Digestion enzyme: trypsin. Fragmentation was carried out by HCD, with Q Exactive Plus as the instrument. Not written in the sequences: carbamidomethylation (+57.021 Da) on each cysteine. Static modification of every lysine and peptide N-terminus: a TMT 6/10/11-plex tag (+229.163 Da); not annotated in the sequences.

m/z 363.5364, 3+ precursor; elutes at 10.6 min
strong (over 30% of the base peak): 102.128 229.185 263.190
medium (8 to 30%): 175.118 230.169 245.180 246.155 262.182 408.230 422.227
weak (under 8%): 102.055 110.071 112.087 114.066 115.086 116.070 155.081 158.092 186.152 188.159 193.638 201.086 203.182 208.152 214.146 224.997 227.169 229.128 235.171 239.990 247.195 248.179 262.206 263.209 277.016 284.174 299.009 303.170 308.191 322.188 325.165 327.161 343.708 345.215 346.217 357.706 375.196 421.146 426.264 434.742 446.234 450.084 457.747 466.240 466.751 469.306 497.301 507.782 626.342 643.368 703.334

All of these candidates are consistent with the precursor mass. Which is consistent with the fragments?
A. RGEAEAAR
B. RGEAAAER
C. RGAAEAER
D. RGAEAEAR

D - RGAEAEAR. Looking at matched b and y ions, we get 9 for A, 9 for B, 6 for C and 11 for D.

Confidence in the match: confident
Peak assignments: 230.169 is intact tag, 246.155 is y2+, 175.118 is y1+, 422.227 is b6++, 322.188 is b4++, 426.264 is b2-NH3+, 446.234 is y4+, 158.092 is y1-NH3+, 102.055 is E immonium, 375.196 is y3+, 497.301 is b3-NH3+, 357.706 is b5++, 626.342 is b4-NH3+, 112.087 is R-NH3 immonium, 229.128 is y2-NH3+, 193.638 is b1++, 457.747 is b7++, 703.334 is y7+, 643.368 is b4+